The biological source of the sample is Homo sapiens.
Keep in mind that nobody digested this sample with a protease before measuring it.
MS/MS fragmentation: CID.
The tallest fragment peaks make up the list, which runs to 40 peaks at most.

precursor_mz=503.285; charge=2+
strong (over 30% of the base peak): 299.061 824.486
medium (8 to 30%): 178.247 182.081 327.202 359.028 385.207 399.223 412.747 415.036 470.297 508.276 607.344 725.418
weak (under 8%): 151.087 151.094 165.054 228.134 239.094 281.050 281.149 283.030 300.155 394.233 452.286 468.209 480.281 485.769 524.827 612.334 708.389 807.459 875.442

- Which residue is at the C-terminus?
  Tyrosine (Y)

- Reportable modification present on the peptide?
  No, nothing to report.

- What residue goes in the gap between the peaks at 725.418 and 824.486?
  They sit 99.068 apart, and that matches valine (V) (residue mass 99.068).

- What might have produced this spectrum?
  ALDVVNLVY (confident)

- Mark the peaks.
  * 182.081 = y1+
* 281.149 = y2+
* 394.233 = y3+
* 508.276 = y4+
* 607.344 = y5+
* 300.155 = b3+
* 399.223 = b4+
* 612.334 = b6+
* 725.418 = b7+
* 824.486 = b8+
* 480.281 = b5-H2O+
* 708.389 = b7-NH3+
* 807.459 = b8-NH3+
* 228.134 = internal NL
* 327.202 = internal VNL

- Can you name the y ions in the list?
  y1, y2, y3, y4 and y5.